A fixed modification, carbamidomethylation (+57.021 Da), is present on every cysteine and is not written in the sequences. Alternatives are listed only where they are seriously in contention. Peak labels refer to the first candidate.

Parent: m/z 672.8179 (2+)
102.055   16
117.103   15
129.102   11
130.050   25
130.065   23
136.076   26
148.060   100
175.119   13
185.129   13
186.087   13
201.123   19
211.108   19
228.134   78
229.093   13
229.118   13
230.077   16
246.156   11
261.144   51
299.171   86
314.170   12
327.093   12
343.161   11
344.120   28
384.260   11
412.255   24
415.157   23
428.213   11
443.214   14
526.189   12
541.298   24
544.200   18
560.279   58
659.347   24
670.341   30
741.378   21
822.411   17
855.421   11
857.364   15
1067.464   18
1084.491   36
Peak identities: y1 +E (148.060); y2 +L (261.144); b2 +VQ (228.134); b3 +A (299.171); b4 +L (412.255); b5 +E (541.298); b6 +E (670.341); b7 +A (741.378); b8 +N (855.421); b10 +ND (1084.491); y1-H2O (130.050); b2-NH3 (211.108); b10-NH3 (1067.464); a4 (384.260); internal-AL (185.129); internal-AN (186.087); internal-DL-CO (201.123); internal-NN (229.093); internal-DL (229.118); internal-ND (230.077); internal-ALE (314.170); internal-NDL (343.161); internal-NND (344.120); internal-ANND (415.157); internal-ALEE (443.214); immonium E (102.055)
Possible sequences:
1. VQALEEANNDLE (0.99)
PTMs: none | Formula: C55H89N15O24 | Error: +0.6 ppm | Matched intensity: 73% | Cleavages seen: 9 of 11 | Order not shown by the fragments: V1-Q2, N9-D10

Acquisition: In terms of species, the sample is from Nicotiana benthamiana. Sample conditions: material: leaf; extract: streptavidin-enriched biotinylated proteins; treatment: biotin labelling; method: Q Exactive HF, top7; pooled peak list. Enzyme used for proteolysis: trypsin. Where isotope peaks gave a fragment's charge, it was converted to its singly charged m/z.